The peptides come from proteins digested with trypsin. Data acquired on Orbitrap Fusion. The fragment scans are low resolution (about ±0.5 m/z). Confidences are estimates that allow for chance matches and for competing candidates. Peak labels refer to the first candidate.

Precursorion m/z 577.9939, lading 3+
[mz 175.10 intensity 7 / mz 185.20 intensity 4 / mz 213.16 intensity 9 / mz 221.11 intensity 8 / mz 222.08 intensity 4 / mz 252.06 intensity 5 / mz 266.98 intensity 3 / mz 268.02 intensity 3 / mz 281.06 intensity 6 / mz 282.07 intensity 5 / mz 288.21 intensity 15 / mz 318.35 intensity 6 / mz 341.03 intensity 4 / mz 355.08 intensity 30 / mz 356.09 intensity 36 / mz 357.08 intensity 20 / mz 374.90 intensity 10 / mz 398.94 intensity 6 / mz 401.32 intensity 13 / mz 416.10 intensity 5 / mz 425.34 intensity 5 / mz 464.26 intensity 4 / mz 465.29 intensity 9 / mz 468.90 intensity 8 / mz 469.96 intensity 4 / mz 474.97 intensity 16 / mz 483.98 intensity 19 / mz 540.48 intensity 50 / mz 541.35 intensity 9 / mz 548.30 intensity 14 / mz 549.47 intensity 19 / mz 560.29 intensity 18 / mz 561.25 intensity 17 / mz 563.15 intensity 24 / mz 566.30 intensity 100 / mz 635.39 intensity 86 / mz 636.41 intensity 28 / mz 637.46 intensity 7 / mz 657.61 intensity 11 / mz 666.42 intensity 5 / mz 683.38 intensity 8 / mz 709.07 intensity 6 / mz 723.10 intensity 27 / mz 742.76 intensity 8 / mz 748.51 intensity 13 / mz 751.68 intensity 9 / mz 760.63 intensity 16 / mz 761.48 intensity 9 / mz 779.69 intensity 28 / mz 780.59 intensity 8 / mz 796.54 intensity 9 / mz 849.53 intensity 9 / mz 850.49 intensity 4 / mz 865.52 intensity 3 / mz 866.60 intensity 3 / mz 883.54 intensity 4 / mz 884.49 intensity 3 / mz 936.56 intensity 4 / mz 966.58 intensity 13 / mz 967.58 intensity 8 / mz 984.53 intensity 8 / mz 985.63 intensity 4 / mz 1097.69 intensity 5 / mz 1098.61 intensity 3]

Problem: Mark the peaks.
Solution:
* 635.39 = y5
* 540.48 = b10-H2O++
* 636.41 = y5 isotope
* 779.69 = b14++
* 723.10 = b13++
* 549.47 = b10++
* 483.98 = b9-H2O++
* 760.63 = y13++
* 288.21 = y2
* 548.30 = y4
* 748.51 = y6
* 401.32 = y3
* 966.58 = b9-H2O
* 657.61 = b12-H2O++
* 374.90 = y6++
* 849.53 = y7
* 213.16 = b2
* 796.54 = b7
* 751.68 = y13-H2O++
* 984.53 = b9
* 468.90 = y8++
* 683.38 = b6
* 175.10 = y1
* 318.35 = y5++
* 398.94 = b7++
* 425.34 = y7++
* 1097.69 = b10
* 850.49 = y7 isotope
* 185.20 = a2
* 985.63 = b9 isotope
* 936.56 = y8
* 883.54 = b8
* 865.52 = b8-H2O
* 1098.61 = b10 isotope
* 884.49 = b8 isotope

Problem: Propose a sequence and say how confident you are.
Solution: VLINDQLSTISM(+15.99)ILR (99%)